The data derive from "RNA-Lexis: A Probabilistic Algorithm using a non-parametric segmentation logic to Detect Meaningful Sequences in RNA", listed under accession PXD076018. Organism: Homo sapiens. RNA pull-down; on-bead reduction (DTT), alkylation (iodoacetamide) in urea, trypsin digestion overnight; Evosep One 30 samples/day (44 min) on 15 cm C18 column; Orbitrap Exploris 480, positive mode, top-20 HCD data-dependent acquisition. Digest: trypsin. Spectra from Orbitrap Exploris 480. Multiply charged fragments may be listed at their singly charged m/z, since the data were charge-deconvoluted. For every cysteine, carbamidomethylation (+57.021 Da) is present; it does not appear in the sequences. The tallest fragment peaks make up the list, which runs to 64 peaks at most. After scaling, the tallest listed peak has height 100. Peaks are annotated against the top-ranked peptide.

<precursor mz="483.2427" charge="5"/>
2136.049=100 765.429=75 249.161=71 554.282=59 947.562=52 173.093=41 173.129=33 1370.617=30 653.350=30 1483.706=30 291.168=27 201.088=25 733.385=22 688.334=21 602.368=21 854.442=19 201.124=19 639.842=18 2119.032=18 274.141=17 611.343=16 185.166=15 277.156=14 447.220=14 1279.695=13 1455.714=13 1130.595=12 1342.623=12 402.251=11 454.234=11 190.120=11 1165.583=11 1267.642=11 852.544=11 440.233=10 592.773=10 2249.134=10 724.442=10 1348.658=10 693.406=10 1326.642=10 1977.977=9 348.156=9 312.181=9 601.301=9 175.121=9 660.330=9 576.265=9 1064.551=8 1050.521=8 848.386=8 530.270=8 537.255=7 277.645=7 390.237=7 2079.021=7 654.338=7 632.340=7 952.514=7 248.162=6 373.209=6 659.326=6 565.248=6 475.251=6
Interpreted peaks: {"175.121": "y1 +R", "312.181": "y2 +H", "554.282": "y4 +NQ", "277.645": "y4++", "653.350": "y5 +V", "952.514": "y7 +WL", "1267.642": "y9 +WE", "1977.977": "y16", "2079.021": "y17 +T", "2136.049": "y18 +G", "2249.134": "y19 +I", "277.156": "b2 +YI", "537.255": "y4-NH3", "2119.032": "y18-NH3", "249.161": "a2"}
ID: YIGTGHADTTKWEWLVNQHR - very high, 99%
Modifications: none | Chemical formula: C109H158N32O31 | Precursor error: +0.0 ppm | Cleavages seen: 10 of 19 | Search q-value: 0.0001 | From protein: Splicing factor 3B subunit 5 (SF3B5, Q9BWJ5) | Neutral mass: 2411.177 Da